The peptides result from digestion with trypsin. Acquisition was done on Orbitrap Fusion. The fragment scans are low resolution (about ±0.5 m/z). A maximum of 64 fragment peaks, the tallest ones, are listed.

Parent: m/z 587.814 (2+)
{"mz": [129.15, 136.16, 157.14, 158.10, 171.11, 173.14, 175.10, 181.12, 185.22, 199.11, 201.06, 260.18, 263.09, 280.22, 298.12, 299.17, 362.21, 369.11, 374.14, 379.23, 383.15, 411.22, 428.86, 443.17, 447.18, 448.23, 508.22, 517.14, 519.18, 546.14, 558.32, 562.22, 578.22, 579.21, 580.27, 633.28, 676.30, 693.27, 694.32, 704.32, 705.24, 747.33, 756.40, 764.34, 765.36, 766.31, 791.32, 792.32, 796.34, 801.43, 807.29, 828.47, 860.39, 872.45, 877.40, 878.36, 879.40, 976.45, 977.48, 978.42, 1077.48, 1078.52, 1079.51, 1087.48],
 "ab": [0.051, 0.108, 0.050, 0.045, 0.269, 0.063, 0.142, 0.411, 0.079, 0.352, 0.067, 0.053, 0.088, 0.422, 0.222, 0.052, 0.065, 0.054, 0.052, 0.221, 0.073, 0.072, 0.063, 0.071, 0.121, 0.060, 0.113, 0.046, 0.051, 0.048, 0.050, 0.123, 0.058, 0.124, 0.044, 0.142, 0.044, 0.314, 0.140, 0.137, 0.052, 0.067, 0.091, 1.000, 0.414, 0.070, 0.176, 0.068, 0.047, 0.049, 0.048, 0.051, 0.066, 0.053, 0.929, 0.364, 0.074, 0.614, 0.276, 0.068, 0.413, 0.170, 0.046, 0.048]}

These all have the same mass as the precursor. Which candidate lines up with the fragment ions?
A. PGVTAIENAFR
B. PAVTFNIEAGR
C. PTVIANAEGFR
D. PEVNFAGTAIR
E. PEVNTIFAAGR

Select C (PTVIANAEGFR).

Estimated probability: 99%
Marked peaks: y1-H2O 157.14; a2 171.11; y1 175.10; b2-H2O 181.12; b2 199.11; b3-H2O 280.22; b3 298.12; y3-NH3 362.21; y3 379.23; b4 411.22; y4 508.22; y5-NH3 562.22; b6-H2O 578.22; y5 579.21; y5 isotope 580.27; y6-NH3 676.30; y6 693.27; y6 isotope 694.32; y7-NH3 747.33; y7 764.34; y7 isotope 765.36; b8 796.34; y8-NH3 860.39; y8 877.40; y8 isotope 878.36; y9 976.45; y9 isotope 977.48; y10 1077.48; y10 isotope 1078.52